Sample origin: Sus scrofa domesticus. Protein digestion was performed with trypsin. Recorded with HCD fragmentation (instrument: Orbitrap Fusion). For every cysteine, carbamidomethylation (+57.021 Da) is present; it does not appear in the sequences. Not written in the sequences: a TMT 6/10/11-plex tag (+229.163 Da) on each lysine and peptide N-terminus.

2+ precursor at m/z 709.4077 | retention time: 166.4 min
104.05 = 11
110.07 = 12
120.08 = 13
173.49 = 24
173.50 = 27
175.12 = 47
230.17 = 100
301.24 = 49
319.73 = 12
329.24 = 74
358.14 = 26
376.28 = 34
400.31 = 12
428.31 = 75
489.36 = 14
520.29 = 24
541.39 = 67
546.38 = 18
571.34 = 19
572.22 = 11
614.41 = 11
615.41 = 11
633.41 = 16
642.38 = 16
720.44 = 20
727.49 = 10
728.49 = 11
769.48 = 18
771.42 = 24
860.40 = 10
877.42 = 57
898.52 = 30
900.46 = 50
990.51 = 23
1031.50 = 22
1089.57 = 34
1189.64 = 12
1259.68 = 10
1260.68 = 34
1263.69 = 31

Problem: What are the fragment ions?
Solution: 104.05 -> Imm-M, 175.12 -> y1, 230.17 -> whole tag, 301.24 -> a1, 329.24 -> b1, 358.14 -> internal-PME, 400.31 -> a2, 428.31 -> b2, 520.29 -> y4, 541.39 -> b3, 769.48 -> b5, 860.40 -> y7-17, 877.42 -> y7, 898.52 -> b6, 990.51 -> y8, 1089.57 -> y9

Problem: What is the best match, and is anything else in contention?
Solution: VVLPMEMTIR
Assignment confidence: 99%

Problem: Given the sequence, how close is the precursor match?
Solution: theoretical_mz=709.4091; error=-1.9 ppm.

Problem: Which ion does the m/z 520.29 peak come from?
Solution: Identity of m/z 520.29: y4 - the last 4 residues (MTIR), charge 1+.

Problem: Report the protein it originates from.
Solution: Cytochrome c oxidase subunit 2 (MT-CO2, P50667), residues 142 to 151; the same sequence is also encoded elsewhere (other genes: 2).

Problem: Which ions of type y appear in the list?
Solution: y1, y4, y7, y8 and y9.